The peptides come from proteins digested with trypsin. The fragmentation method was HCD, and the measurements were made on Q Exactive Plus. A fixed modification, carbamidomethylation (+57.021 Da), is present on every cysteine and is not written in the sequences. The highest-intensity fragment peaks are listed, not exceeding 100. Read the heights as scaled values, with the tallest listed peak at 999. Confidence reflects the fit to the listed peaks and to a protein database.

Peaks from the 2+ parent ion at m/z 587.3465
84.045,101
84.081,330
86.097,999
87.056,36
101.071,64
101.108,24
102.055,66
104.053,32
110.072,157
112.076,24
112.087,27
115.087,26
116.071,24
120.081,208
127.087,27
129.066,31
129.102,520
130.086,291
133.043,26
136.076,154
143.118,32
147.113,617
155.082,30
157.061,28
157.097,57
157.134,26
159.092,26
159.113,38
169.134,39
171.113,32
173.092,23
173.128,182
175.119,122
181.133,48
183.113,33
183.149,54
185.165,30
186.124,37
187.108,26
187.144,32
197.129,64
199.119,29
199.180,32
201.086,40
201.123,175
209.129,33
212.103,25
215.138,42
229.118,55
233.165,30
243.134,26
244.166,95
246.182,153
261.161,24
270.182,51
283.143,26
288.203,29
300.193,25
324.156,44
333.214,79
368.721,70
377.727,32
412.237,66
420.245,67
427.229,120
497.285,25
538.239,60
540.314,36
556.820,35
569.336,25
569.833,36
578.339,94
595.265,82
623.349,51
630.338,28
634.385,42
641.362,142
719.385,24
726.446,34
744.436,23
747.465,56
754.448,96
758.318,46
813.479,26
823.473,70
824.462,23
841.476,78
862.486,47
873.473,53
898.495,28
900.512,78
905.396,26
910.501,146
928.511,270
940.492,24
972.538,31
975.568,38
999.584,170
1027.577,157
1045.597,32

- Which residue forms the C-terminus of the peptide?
  K, that is, lysine.

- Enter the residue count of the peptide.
  A total of 10 residues.

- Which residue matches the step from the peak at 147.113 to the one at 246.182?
  The two peaks differ by 99.069; this matches valine (V), residue mass 99.068.

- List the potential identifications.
  (+42.01)-RIDITLSSVK
Confidence: 85%

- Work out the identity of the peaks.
  * 147.11 = y1
* 246.18 = y2
* 333.21 = y3
* 420.25 = y4
* 747.47 = y7
* 862.49 = y8
* 975.57 = y9
* 199.12 = b1
* 427.23 = b3
* 540.31 = b4
* 641.36 = b5
* 754.45 = b6
* 377.73 = b6 2+
* 841.48 = b7
* 928.51 = b8
* 1027.58 = b9
* 129.10 = y1-H2O
* 130.09 = y1-NH3
* 623.35 = b5-H2O
* 368.72 = b6-H2O 2+
* 823.47 = b7-H2O
* 412.24 = b7-H2O 2+
* 910.50 = b8-H2O
* 726.45 = a6
* 813.48 = a7
* 900.51 = a8
* 999.58 = a9
* 578.34 = precursor-H2O 2+
* 159.11 = internal SV-CO
* 173.13 = internal LS-CO
* 183.11 = internal LS-H2O
* 187.11 = internal SV
* 187.14 = internal IT-CO
* 197.13 = internal IT-H2O
* 201.12 = internal LS
* 215.14 = internal IT
* 229.12 = internal ID
* 84.08 = K-NH3 immonium
* 86.10 = L/I immonium
* 101.11 = K immonium
* 112.09 = R-NH3 immonium